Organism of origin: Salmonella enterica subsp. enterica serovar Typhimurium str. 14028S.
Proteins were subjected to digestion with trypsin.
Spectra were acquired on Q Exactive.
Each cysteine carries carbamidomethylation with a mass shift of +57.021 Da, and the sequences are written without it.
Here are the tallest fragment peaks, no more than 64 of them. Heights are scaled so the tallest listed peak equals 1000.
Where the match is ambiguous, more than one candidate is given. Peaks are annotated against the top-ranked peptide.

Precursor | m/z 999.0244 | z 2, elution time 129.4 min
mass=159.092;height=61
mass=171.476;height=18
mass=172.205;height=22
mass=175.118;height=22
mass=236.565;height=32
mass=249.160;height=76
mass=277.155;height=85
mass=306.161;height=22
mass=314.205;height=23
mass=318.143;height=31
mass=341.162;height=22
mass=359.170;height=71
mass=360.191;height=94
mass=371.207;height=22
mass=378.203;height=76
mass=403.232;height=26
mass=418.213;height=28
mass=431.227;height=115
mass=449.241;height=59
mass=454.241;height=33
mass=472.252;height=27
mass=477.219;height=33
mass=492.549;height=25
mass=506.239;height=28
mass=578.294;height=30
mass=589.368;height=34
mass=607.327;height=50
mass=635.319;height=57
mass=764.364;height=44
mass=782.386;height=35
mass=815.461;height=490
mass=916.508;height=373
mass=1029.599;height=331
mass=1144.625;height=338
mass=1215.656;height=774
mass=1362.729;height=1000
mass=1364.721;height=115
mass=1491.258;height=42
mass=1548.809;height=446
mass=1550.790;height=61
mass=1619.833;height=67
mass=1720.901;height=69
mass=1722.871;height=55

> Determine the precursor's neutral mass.
Result 1996.034 Da; calc: (m/z − 1.00728) × 2.

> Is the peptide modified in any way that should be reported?
No, there is none to report.

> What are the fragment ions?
{"175.118": "y(1) +R", "589.368": "y(5)", "815.461": "y(7) +PE", "916.508": "y(8) +T", "1029.599": "y(9) +L", "1144.625": "y(10) +D", "1215.656": "y(11) +A", "1362.729": "y(12) +F", "1548.809": "y(13) +W", "1619.833": "y(14) +A", "1720.901": "y(15) +T", "277.155": "b(2) +LY", "378.203": "b(3) +T", "449.241": "b(4) +A", "635.319": "b(5) +W", "782.386": "b(6) +F", "360.191": "b(3)-H2O", "431.227": "b(4)-H2O", "249.160": "a(2)", "607.327": "a(5)", "341.162": "int(TAW-H2O)", "359.170": "int(TAW)", "506.239": "int(TAWF)", "159.092": "Imm-W"}

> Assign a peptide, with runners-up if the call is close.
LYTAWFADLTPETLVTR 99%

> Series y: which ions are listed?
y1, y5, y7, y8, y9, y10, y11, y12, y13, y14 and y15.

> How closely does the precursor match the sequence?
Error in ppm: +1.8 (calculated m/z 999.0226).